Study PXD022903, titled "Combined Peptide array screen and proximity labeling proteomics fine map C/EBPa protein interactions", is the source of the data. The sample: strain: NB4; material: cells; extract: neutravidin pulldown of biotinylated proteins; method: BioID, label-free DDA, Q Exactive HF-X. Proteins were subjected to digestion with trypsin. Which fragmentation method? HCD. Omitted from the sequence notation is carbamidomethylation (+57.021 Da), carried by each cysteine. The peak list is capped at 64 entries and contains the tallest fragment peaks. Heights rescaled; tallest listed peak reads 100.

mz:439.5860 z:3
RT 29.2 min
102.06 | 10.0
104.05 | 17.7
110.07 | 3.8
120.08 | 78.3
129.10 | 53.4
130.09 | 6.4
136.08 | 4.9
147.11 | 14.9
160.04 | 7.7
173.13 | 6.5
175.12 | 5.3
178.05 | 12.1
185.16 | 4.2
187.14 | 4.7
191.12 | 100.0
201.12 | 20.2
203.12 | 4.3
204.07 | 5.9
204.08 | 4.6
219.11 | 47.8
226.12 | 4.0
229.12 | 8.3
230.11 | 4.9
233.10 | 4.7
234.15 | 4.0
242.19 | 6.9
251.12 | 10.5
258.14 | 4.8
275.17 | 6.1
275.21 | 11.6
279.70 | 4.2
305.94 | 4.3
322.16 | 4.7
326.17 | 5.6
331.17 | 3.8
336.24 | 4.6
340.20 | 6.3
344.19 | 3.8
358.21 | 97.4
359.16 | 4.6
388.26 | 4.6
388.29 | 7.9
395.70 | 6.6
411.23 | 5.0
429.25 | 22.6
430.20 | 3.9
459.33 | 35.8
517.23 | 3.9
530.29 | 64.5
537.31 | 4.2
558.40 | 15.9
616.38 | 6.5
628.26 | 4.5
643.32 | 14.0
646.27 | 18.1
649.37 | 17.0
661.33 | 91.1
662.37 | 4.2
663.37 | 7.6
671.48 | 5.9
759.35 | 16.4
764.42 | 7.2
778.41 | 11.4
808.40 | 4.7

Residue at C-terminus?
Lysine (K).

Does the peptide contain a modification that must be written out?
The answer is no.

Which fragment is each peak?
102.06 imm. E, 129.10 y1-H2O+, 130.09 y1-NH3+, 147.11 y1+, 226.12 b2-H2O+, 275.21 y2+, 279.70 y5++, 336.24 y6++, 359.16 b3+, 388.29 y3+, 459.33 y4+, 517.23 b5+, 537.31 y10++, 558.40 y5+, 628.26 b6-H2O+, 646.27 b6+, 671.48 y6+, 759.35 b7+

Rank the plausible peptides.
DKDTGELVALKK
Probability: 0.99
Could also be: n/a
Probable co-eluting peptide: AFMTAPGGK, 2+, precursor 440.22. Ions: 219.11 b2+, 358.21 y4+, 429.25 y5+, 530.29 y6+, 661.33 y7+, 808.40 y8+